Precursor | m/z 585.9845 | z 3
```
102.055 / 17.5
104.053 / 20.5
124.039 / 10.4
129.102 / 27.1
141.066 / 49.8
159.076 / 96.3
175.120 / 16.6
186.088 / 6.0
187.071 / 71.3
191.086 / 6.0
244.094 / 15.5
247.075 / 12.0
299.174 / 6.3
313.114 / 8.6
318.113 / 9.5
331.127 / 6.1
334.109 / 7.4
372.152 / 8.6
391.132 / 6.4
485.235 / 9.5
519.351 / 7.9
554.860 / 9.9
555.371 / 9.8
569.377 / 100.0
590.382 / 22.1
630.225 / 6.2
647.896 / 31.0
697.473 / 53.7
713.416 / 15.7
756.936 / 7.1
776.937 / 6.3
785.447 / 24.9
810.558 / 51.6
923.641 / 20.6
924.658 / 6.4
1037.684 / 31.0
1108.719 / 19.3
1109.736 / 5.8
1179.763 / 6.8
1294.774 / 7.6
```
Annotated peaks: 175.120 = y1 +R, 569.377 = y5, 697.473 = y6 +K, 810.558 = y7 +L, 923.641 = y8 +L, 1037.684 = y9 +N, 519.351 = y9(2+), 1108.719 = y10 +A, 554.860 = y10(2+), 1179.763 = y11 +A, 590.382 = y11(2+), 1294.774 = y12 +D, 647.896 = y12(2+), 713.416 = y13(2+) +M, 331.127 = b4, 313.114 = b4-H2O, 630.225 = b7-H2O, 159.076 = internal DA-CO, 186.088 = internal AN, 187.071 = internal DA, 244.094 = internal DGA, 247.075 = internal MD, 299.174 = internal ANL, 318.113 = internal AMD, 372.152 = internal DAAN, 104.053 = imm M
Best hit: SDGAMDAANLLKPLLAR
Assignment confidence: confident, 99%
Runners-up: n/a
Modifications: none; Calculated mass: 1754.9349 Da; Mass error: -1.8 ppm; Bonds covered: 10 of 16; Residues whose order the peaks leave open: S1-A4, P13-A16

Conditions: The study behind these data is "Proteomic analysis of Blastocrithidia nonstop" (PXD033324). The enzyme used for digestion was trypsin. Spectra from LTQ Orbitrap Elite, fragmentation method HCD.